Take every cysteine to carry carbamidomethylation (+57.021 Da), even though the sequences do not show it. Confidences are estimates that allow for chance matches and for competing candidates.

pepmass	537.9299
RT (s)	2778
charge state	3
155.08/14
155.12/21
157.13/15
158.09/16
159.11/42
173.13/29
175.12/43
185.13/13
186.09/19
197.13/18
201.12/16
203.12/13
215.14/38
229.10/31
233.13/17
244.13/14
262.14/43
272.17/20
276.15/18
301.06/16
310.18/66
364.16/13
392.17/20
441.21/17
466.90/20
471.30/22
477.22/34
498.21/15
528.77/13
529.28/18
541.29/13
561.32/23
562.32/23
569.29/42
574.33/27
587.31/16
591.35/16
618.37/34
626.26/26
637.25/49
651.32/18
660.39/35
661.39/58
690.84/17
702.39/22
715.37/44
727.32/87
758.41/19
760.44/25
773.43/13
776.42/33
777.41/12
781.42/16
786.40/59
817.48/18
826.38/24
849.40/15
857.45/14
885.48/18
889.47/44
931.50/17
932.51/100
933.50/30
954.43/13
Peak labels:
175.12	y1 +R
498.21	y3 +CY
626.26	y4 +Q
727.32	y5 +T
364.16	y5 2+
826.38	y6 +V
954.43	y8 +GA
587.31	b5
715.37	b7 +AG
786.40	b8 +A
885.48	b9 +V
158.09	y1-NH3
569.29	b5-H2O
758.41	a8
Best hit: RDLTTAGAVTQCYR (confident)
Calculated monoisotopic mass: 1610.7835 Da | Mass error: -9.7 ppm | Intensity explained: 25% | Bonds covered: 8 of 13 | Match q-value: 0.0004 | Specificity: one end was not made by the enzyme

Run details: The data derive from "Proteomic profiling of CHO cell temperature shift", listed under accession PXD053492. Sample: Cricetulus griseus. Sample details: strain: CHO-K1 (monoclonal antibody producing); material: cells; medium: SFM-II; treatment: 37 °C (no shift). Digestion enzyme: trypsin. Which instrument and fragmentation? Orbitrap Eclipse and HCD.